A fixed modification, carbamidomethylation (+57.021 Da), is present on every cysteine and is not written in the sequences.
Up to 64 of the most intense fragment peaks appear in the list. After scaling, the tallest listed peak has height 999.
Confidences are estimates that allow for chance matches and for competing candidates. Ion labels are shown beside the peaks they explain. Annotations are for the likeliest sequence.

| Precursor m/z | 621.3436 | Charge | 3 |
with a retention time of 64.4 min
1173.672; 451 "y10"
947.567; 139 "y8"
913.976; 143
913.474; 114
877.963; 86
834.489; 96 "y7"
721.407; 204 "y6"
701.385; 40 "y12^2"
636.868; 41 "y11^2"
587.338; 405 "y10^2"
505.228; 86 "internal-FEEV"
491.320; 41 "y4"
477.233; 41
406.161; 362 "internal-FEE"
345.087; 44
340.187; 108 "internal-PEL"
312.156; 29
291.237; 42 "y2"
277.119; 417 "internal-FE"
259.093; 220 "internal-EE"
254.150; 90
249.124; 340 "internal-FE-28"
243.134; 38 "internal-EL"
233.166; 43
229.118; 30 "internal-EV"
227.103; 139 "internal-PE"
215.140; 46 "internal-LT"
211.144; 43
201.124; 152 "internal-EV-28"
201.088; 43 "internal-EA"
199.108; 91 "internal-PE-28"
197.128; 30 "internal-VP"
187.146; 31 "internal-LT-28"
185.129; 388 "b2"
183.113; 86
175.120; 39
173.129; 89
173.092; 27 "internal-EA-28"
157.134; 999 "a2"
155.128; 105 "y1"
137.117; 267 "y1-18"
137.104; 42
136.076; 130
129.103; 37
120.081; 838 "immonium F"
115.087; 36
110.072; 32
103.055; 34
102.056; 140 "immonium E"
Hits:
#1 ALFEEVPELLTEAEK[Label:13C(6)15N(2)]K[Label:13C(6)15N(2)], probability 99%
PTMs: a heavy SILAC label on K15 and a heavy SILAC label on K16
Molecular formula: C72[13C]12H136N14[15N]4O28
Mass error: +1.8 ppm
Share of listed intensity explained: 85%
From protein: Bifunctional purine biosynthesis protein ATIC (ATIC, P31939)
Measured neutral mass: 1861.009 Da
Order not shown by the fragments: A1-L2, F3-E4, P7-E8, T11-E12, A13-E14

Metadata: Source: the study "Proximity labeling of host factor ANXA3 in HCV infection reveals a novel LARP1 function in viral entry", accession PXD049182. The proteins had been digested by trypsin. Instrument: Q Exactive; fragmentation: HCD.